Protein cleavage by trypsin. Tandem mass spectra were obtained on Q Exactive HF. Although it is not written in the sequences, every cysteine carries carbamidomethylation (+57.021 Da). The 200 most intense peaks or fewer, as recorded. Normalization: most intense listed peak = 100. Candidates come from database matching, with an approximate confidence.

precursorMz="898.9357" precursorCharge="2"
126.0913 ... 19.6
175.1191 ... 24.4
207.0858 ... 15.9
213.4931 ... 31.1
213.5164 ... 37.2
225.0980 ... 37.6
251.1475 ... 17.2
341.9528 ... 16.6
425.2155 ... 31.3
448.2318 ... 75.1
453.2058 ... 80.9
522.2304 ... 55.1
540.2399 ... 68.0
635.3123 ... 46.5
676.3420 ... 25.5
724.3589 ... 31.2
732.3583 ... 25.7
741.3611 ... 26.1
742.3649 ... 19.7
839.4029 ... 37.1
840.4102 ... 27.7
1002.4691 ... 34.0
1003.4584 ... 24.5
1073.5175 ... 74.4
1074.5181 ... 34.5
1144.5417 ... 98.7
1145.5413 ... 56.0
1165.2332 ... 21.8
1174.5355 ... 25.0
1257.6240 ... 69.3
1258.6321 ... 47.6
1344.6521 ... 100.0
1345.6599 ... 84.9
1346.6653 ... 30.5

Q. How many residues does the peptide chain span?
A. The peptide is 15 residues long.

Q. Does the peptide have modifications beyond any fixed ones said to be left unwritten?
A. No, there is none to report.

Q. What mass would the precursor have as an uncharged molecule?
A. 1795.857 Da, which is the difference m/z − 1.00728 multiplied by 2.

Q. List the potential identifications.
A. DSIHSLAAYYIDCIR (confidence 0.99)

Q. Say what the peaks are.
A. y11 1344.6521, y9 1144.5417, y11 13C 1345.6599, b4 453.2058, y3 448.2318, y10 1257.6240, b5 540.2399, y9 13C 1145.5413, b5-H2O 522.2304, y10 13C 1258.6321, b6-H2O 635.3123, int HS 225.0980, y6 839.4029, y7 1002.4691, a4 425.2155, b7 724.3589, y11 13C2 1346.6653, y6 13C 840.4102, y12++ 741.3611, y12-H2O++ 732.3583, y5 676.3420, y1 175.1191, int IH 251.1475, int HS-H2O 207.0858